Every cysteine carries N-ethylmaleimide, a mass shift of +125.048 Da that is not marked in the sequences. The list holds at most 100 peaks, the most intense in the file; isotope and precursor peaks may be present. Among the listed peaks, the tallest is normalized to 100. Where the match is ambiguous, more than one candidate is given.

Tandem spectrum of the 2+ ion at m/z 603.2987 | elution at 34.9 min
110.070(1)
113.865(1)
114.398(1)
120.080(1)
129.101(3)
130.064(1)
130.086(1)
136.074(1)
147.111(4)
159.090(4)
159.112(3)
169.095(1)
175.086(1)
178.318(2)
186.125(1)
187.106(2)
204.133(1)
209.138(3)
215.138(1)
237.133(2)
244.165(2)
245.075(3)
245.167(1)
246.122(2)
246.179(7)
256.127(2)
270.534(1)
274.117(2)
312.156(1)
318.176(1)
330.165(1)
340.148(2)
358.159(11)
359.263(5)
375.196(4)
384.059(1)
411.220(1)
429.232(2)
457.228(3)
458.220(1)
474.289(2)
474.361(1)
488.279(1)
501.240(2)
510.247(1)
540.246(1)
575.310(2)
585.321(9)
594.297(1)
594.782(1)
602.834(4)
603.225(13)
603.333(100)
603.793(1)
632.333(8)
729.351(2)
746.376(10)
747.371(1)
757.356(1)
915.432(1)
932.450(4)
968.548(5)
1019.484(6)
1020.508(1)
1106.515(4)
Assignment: VSSWNGSLGGGGK (near certain)
Molecular formula: C51H80N16O18; Error: -0.7 ppm; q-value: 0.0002; From protein: BY PROTMAP: gi|472586251|gb|EMS23779.1| Ras-related protein Rab-4B [Rhodosporidium toruloides NP11] gi|647397663|emb|CDR40890.1| RHTO0S05e08394g1_1 [Rhodosporidium toruloides] (FGENESH: predicted gene_12.204, A0A0K3CMH9); Measured neutral mass: 1204.583 Da; Order not fixed by the main ion series: none
Ions assigned: 746.38 = y9 | 632.33 = y8 | 1019.48 = y11 | 1106.52 = y12 | 147.11 = y1 | 375.20 = y5 | 932.45 = y10 | 159.09 = W immonium | 129.10 = y1-H2O | 159.11 = a2 | 274.12 = internal SW | 187.11 = b2 | 501.24 = y11-H2O++ | 256.13 = b3-H2O | 729.35 = y9-NH3 | 246.12 = internal SW-CO | 575.31 = y7 | 510.25 = y11++ | 318.18 = y4 | 488.28 = y6 | 915.43 = y10-NH3 | 130.09 = y1-NH3 | 458.22 = y10-NH3++ | 594.30 = p-H2O++ | 169.10 = b2-H2O | 594.78 = p-NH3++ | 204.13 = y2

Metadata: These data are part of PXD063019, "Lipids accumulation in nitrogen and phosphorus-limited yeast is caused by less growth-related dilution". The study's record names Yarrowia lipolytica and Rhodotorula toruloides. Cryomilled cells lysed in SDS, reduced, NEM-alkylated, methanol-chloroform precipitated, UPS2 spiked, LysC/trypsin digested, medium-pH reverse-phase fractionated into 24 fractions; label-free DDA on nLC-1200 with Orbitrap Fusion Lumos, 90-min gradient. The sample: strain: IFO0880; material: cells; method: label-free data-dependent acquisition, Orbitrap Fusion Lumos. For digestion, trypsin was used. Fragmentation was carried out by HCD.